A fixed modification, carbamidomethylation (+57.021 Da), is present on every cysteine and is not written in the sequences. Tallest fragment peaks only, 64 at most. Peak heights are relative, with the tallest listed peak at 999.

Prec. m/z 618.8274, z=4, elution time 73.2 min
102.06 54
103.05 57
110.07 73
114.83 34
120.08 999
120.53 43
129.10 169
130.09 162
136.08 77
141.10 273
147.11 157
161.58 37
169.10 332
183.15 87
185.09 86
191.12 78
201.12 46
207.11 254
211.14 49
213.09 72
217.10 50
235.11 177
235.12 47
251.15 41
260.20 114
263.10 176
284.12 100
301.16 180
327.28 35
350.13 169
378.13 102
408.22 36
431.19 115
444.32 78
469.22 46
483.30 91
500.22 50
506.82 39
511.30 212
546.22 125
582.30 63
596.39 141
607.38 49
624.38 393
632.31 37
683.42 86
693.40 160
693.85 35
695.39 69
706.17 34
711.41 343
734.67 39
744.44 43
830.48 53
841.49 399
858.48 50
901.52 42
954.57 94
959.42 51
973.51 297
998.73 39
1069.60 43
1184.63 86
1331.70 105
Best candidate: GSRPLLSFDPAFDDLPHYALLK
Posterior probability: 0.99
Molecular formula: C116H174N28O32 | Backbone bonds with an ion: 16 of 21 | Protein: Ribosome biogenesis protein BRX1 homolog (Brix1, Q9DCA5) | Residues: 161-182 | Organism: Mus musculus | Observed mass: 2471.280 Da
Peak assignments: Imm-H 110.07 | Imm-F 120.08 | y1-H2O 129.10 | y1-NH3 130.09 | Imm-Y 136.08 | int PA-CO 141.10 | y1 147.11 | int PA 169.10 | int PL-CO 183.15 | int DP-CO 185.09 | int LS 201.12 | int SF-CO 207.11 | int PL 211.14 | int DP 213.09 | int SF-H2O 217.10 | int SF 235.11 | int PH 235.12 | y2 260.20 | int FD 263.10 | int DPA 284.12 | b3 301.16 | int SFD 350.13 | int FDD 378.13 | int FDPA 431.19 | y4 444.32 | int PHYA 469.22 | a5 483.30 | b5 511.30 | int PAFDD 546.22 | int PHYAL 582.30 | a6 596.39 | y5 607.38 | b6 624.38 | a7 683.42 | b7-H2O 693.40 | int PHYALL 695.39 | b7 711.41 | y6 744.44 | y7 841.49 | b8 858.48 | y8 954.57 | b9 973.51 | y9 1069.60 | y10 1184.63 | y11 1331.70

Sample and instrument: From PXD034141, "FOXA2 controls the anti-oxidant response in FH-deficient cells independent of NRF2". organism=Mus musculus. Proteins were subjected to digestion with trypsin. These are HCD spectra acquired on Q Exactive HF.